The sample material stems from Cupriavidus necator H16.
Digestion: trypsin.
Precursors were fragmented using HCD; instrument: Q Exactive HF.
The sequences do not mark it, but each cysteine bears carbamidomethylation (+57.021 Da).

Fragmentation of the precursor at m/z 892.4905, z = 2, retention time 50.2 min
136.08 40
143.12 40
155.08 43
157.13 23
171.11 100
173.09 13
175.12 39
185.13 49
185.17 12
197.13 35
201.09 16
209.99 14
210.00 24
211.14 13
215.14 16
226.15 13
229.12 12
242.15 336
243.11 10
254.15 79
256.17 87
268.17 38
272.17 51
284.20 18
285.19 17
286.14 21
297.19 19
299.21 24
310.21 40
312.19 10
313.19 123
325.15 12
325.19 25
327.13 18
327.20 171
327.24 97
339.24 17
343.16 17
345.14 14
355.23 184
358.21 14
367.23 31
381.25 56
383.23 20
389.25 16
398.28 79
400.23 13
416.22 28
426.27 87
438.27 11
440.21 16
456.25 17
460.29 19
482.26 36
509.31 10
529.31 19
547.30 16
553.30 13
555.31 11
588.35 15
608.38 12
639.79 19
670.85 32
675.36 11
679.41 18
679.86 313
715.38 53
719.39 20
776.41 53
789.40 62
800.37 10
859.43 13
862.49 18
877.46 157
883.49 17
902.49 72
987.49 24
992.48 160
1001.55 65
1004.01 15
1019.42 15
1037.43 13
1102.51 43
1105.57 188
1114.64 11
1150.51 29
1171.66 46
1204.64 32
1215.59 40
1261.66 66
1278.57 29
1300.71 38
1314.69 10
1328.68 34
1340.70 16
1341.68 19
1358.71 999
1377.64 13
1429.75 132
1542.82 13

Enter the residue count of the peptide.
A total of 18 residues.

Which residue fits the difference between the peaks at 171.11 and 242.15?
A difference of 71.04 is observed; it matches alanine (A), residue mass 71.04.

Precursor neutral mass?
1782.966 Da, i.e. (m/z − 1.00728) × 2.

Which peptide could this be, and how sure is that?
AVALAPGVIDTGMQATIR (near certain)

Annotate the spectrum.
143.12 a2+
155.08 PG internal
157.13 AL-CO internal
171.11 b2+
173.09 AT internal
175.12 y1+
185.13 AL internal
197.13 TI-H2O internal
215.14 TI internal
229.12 ID internal
242.15 b3+
254.15 PGV internal
256.17 ALA internal
284.20 VAL internal
325.19 APGV internal
327.24 a4+
355.23 b4+
367.23 PGVI internal
389.25 y3+
398.28 a5+
426.27 b5+
460.29 y4+
482.26 PGVID internal
588.35 y5+
670.85 y13-H2O++
679.41 b8+
679.86 y13++
715.38 y14++
719.39 y6+
776.41 y7+
877.46 y8+
883.49 precursor-H2O++
992.48 y9+
1105.57 y10+
1204.64 y11+
1261.66 y12+
1340.70 y13-H2O+
1341.68 y13-NH3+
1358.71 y13+
1429.75 y14+
1542.82 y15+
Further peaks fit a co-eluting peptide: ENTIIIDGAGDAAAIEGR, 2+, precursor 893.46. Ions: b3+ 345.14, y11+ 987.49, y12+ 1102.51, y13+ 1215.59, y14+ 1328.68